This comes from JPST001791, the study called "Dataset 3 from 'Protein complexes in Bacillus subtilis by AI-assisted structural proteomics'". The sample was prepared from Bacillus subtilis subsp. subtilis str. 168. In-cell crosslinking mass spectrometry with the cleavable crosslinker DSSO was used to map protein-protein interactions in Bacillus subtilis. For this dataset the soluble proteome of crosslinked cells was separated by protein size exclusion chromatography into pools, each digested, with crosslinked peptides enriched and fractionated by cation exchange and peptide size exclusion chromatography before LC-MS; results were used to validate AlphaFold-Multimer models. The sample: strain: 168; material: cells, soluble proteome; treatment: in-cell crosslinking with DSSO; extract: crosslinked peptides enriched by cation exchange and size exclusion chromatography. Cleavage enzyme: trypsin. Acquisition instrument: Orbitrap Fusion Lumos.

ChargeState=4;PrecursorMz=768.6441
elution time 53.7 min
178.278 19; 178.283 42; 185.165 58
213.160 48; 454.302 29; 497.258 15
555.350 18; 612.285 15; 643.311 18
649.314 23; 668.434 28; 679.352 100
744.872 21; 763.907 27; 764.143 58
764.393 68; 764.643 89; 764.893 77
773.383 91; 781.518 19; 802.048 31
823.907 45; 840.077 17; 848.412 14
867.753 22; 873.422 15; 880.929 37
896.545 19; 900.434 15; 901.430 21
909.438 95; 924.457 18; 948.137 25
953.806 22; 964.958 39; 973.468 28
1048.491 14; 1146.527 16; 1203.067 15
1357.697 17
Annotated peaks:
mz,ion
679.352,y12++
909.438,y17++
773.383,y14++
764.643,precursor-NH3++++ isotope
764.893,precursor-NH3++++ 2nd isotope
764.393,precursor-NH3++++
185.165,a2
764.143,precursor-H2O++++
213.160,b2
823.907,y15++
964.958,y18-NH3++
880.929,y16++
802.048,y22+++
454.302,b5
668.434,b7
973.468,y18++
649.314,y18+++
953.806,y27+++
744.872,y13++
896.545,b9
781.518,b8
555.350,b6
1357.697,y12
497.258,y4
873.422,y24+++
612.285,y5
900.434,y17-H2O++
848.412,y7
1048.491,y9
Sequence: VLAGLTLLDTEQGNTGMPIVAEHVDGHQR
Reliability: almost certain
Modified residues: none | Chemical formula: C131H215N39O44S | Mass error: -1.1 ppm | Bond coverage: 17 of 28 | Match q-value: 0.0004 | Measured neutral mass: 3070.547 Da